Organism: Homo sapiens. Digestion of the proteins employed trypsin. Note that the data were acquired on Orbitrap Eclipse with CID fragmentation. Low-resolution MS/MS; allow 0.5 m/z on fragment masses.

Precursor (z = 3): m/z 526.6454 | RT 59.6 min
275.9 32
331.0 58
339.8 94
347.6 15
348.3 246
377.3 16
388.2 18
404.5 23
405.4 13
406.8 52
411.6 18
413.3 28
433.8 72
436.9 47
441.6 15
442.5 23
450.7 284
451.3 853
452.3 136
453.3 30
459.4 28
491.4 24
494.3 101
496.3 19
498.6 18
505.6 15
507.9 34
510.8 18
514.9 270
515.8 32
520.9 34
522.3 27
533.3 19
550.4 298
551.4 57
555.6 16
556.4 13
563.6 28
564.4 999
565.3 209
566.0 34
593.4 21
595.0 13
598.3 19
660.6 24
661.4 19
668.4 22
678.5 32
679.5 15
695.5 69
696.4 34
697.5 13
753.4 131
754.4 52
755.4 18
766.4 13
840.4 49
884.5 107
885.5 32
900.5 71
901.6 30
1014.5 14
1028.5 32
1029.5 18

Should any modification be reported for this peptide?
Yes. To be listed: a TMTpro tag on the N-terminus and a TMTpro tag on K8.

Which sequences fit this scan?
[+304.2071]-VEYGFQVK[+304.2071], near certain

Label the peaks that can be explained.
| m/z | ion |
|---|---|
| 451.3 | y1 +K[+304.2071] |
| 550.4 | y2 +V |
| 678.5 | y3 +Q |
| 339.8 | y3 2+ |
| 413.3 | y4 2+ +F |
| 753.4 | b4 |
| 900.5 | b5 +F |
| 450.7 | b5 2+ |
| 1028.5 | b6 +Q |
| 514.9 | b6 2+ |
| 564.4 | b7 2+ +V |
| 668.4 | a3 |
| 452.3 | y1 13C |
| 551.4 | y2 13C |
| 679.5 | y3 13C |
| 754.4 | b4 13C |
| 901.6 | b5 13C |
| 1029.5 | b6 13C |

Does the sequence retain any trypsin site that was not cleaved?
No.

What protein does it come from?
Complement C4-A (C4A, P0C0L4), residues 1623 to 1630 (shared; other genes: 1).

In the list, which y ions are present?
y1, y2, y3 and y4.

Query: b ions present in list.
b4, b5, b6 and b7.